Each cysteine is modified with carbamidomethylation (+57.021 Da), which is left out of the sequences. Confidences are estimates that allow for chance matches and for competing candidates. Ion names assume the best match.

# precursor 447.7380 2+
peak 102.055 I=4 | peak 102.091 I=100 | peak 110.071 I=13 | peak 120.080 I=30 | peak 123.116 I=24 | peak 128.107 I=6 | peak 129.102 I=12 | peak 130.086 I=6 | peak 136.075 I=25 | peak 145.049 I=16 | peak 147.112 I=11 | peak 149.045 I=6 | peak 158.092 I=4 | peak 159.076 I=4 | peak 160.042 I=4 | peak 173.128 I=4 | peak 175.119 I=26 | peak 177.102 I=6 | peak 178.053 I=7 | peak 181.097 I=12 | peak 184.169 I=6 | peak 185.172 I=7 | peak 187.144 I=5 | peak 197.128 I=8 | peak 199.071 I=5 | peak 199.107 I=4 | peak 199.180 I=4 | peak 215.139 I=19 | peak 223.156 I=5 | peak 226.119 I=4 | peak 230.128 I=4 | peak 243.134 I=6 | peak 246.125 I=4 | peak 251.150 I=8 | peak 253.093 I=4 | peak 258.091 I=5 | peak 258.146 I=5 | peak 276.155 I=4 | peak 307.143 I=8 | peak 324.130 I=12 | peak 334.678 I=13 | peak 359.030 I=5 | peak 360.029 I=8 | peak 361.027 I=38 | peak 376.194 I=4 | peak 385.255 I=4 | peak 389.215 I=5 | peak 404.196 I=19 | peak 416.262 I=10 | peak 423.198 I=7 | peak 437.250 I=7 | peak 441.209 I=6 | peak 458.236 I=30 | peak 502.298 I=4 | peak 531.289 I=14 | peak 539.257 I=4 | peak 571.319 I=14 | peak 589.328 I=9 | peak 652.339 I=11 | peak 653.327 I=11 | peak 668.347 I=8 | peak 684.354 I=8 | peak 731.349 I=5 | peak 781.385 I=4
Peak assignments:
120.08,Imm-F
129.10,y1-H2O+
130.09,y1-NH3+
147.11,y1+
159.08,b2+
258.15,y2-NH3+
389.22,y4+
502.30,y5+
571.32,y6-H2O+
589.33,y6+
Top candidate: TGFSLGGQK (0.90)
Modifications: none; Chemical formula: C39H63N11O13; Monoisotopic mass: 893.4607 Da; Precursor mass error: +0.9 ppm; Bond coverage: 5 of 8; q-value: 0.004; Source protein: Zinc finger protein 687 (Znf687, Q9D2D7); Protein's organism: Mus musculus; Precursor neutral mass: 893.461 Da; Order not shown by the fragments: T1-G2, G6-Q8

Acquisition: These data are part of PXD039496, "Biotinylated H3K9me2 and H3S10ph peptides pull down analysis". Origin (species): Mus musculus. Experimental condition: strain: EGFP-SSC cell line; material: spermatogonial stem cell lysate; time: 48 h differentiation co-culture; extract: biotin-streptavidin peptide pull-down, on-bead digest. Protease: trypsin. Instrument = Orbitrap Fusion Lumos. Fragment m/z values are singly charged equivalents where a charge could be assigned, and as recorded otherwise.